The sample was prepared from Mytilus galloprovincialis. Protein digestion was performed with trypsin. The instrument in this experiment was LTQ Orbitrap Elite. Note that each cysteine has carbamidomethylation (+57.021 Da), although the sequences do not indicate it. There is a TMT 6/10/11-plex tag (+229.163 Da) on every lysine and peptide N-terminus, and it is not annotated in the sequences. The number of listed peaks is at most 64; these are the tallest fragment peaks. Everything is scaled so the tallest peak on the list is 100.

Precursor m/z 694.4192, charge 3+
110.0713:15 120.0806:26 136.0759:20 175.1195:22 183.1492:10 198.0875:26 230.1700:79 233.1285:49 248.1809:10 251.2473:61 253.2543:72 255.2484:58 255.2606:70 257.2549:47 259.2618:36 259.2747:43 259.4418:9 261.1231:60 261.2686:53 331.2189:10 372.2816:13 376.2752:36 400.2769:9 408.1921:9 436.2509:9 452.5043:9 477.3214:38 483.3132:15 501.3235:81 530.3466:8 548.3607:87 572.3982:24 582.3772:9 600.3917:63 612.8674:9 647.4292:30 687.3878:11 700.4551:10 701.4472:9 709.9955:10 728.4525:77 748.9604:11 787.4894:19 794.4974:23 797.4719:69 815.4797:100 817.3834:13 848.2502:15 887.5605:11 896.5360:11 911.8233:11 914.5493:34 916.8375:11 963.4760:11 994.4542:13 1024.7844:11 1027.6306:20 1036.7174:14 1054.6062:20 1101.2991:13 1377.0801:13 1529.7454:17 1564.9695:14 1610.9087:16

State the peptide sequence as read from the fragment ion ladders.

Charge 3+ and m/z 694.4192 put the neutral mass of the precursor at 2080.236 Da.

y ions, from the C-terminus, starting at water plus a proton (19.018):
y1 376.2752: +357.2574 = K(+229.16)
y2 477.3214: +101.0462 = T
y3 548.3607: +71.0393 = A
y4 647.4292: +99.0685 = V
y5 794.4974: +147.0682 = F
y7 1054.6062: +260.1088 = perhaps L/I + M(+15.99), or P + Y (order unknown)
Delta mass, final y ion to intact peptide (MH+): 1026.64 = residues not identified by this step

b series, reading in from the N-terminus, initial value a proton (1.007):
b2 400.2769: +399.2696 = perhaps A + V, or G + L/I, after taking off the terminal +229.16 (order unknown)
b3 501.3235: +101.0466 = T
b4 600.3917: +99.0682 = V
b5 728.4525: +128.0608 = Q
b6 815.4797: +87.0272 = S
b7 914.5493: +99.0696 = V
b8 1027.6306: +113.0813 = L/I

These singly charged ions give only part of the sequence: <399.2696>TVQSVL<260.1088>FVATK. I and L are not distinguished.

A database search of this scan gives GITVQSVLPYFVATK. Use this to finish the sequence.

399.2696 Da is [+229.1629]-GI, whose residues add up to 399.268.
260.1088 Da is PY, whose residues add up to 260.116.
Its calculated mass is 2080.234 Da, and the precursor gives 2080.236.

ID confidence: 99%
Marked peaks:
120.0806	imm(F)
136.0759	imm(Y)
230.1700	tag ion
233.1285	PY-CO internal
261.1231	PY internal
372.2816	a2+
376.2752	y1+
400.2769	b2+
408.1921	PYF internal
477.3214	y2+
483.3132	b3-H2O+
501.3235	b3+
530.3466	y3-H2O+
548.3607	y3+
572.3982	a4+
582.3772	b4-H2O+
600.3917	b4+
647.4292	y4+
700.4551	a5+
728.4525	b5+
787.4894	a6+
794.4974	y5+
797.4719	b6-H2O+
815.4797	b6+
896.5360	b7-H2O+
914.5493	b7+
1027.6306	b8+
1054.6062	y7+